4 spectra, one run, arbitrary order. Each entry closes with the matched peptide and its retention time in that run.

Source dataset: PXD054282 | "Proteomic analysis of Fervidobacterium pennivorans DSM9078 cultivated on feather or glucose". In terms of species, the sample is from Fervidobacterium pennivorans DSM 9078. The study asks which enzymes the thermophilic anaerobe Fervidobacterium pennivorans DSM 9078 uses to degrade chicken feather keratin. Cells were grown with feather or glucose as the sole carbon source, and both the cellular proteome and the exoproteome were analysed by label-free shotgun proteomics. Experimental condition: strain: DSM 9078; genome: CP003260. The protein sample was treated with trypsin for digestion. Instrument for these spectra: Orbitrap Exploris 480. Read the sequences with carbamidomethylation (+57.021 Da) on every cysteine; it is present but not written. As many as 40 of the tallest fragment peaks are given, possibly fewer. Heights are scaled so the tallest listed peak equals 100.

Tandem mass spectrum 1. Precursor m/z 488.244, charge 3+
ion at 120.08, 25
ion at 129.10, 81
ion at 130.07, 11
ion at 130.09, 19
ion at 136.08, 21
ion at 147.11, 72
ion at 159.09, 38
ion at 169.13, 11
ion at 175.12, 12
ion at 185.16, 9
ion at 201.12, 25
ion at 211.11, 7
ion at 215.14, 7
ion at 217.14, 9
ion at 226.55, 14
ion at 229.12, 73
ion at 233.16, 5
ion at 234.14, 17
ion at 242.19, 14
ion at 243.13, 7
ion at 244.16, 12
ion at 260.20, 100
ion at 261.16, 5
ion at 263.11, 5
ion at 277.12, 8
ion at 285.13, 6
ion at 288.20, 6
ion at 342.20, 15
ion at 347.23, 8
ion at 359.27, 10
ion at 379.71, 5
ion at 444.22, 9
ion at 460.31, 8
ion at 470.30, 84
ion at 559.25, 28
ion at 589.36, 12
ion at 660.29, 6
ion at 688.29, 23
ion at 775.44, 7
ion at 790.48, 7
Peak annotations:
147.11,y1
234.14,y2
347.23,y3
460.31,y4
589.36,y5
775.44,y6
444.22,b4
559.25,b5
688.29,b6
129.10,y1-H2O
130.09,y1-NH3
379.71,y6-NH3^2
660.29,a6
159.09,imm W
Candidates:
1. RTGEDEWELLSK 0.99
Eluted at 54.1 min

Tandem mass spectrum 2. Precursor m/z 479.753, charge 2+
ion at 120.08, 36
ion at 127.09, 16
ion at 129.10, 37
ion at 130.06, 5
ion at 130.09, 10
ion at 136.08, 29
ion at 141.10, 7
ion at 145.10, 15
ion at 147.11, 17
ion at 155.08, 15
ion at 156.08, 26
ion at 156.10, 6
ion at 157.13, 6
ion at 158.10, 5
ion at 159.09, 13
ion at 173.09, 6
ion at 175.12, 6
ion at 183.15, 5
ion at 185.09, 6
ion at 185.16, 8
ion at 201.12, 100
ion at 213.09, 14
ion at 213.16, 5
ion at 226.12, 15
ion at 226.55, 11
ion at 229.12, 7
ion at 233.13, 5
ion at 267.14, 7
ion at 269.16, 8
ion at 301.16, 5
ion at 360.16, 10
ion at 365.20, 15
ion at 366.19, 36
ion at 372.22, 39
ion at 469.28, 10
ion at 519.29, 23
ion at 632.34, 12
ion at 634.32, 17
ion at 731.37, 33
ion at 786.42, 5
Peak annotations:
156.08,y1
269.16,y2
469.28,y4
632.34,y5
365.20,y6^2
786.42,y7
173.09,b2
155.08,b2-H2O
145.10,a2
136.08,imm Y
Candidates:
1. ATGPYSLIH 0.99
Eluted at 50.3 min

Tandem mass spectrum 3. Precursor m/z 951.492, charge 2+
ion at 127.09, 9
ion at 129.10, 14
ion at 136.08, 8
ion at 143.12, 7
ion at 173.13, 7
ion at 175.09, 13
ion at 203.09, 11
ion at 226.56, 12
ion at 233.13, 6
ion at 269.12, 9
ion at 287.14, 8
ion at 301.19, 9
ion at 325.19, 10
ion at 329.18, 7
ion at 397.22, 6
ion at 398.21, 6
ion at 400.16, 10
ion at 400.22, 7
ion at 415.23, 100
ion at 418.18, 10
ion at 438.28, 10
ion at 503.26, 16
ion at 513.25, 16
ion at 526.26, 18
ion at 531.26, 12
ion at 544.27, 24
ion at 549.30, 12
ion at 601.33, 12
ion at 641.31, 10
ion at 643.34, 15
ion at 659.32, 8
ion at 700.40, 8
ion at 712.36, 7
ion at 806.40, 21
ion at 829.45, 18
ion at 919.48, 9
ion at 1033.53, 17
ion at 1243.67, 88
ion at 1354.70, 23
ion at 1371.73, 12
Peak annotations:
415.23,y4
544.27,y5
643.34,y6
806.40,y7
919.48,y8
1033.53,y9
1243.67,y11
1371.73,y12
203.09,b2
418.18,b5
531.26,b6
659.32,b7
129.10,y1-H2O
397.22,y4-H2O
526.26,y5-H2O
1354.70,y12-NH3
400.16,b5-H2O
513.25,b6-H2O
641.31,b7-H2O
175.09,a2
503.26,a6
269.12,internal-PGN
325.19,internal-PIN
329.18,internal-GTGI
400.22,internal-TGIQ
601.33,internal-PINLY
700.40,internal-PINLYV
136.08,imm Y
Candidates:
1. AMGTGIQPINLYVEPGNK 0.99
Eluted at 75.0 min

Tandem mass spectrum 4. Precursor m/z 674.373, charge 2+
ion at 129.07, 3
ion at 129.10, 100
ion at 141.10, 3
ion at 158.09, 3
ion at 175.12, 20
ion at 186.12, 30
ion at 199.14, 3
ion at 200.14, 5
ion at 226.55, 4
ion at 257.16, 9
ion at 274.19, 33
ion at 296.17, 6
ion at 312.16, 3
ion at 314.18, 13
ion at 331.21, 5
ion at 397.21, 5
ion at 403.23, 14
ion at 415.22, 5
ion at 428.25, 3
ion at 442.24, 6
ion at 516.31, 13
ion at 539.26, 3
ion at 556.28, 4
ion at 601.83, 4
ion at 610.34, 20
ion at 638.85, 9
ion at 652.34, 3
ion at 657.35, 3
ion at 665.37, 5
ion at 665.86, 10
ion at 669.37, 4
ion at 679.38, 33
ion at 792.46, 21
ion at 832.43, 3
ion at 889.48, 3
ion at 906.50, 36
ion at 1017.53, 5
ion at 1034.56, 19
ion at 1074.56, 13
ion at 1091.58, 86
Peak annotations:
175.12,y1
274.19,y2
403.23,y3
516.31,y4
679.38,y5
792.46,y6
906.50,y7
1034.56,y8
1091.58,y9
610.34,y10^2
638.85,y11^2
129.07,b2
257.16,b3
314.18,b4
442.24,b5
556.28,b6
669.37,b7
832.43,b8
1074.56,b10
158.09,y1-NH3
889.48,y7-NH3
1017.53,y8-NH3
601.83,y10-NH3^2
296.17,b4-H2O
539.26,b6-NH3
652.34,b7-NH3
665.37,parent-H2O^2
665.86,parent-NH3^2
186.12,internal-GK
Candidates:
1. AGKGQNLYIEVR 0.99
Eluted at 33.8 min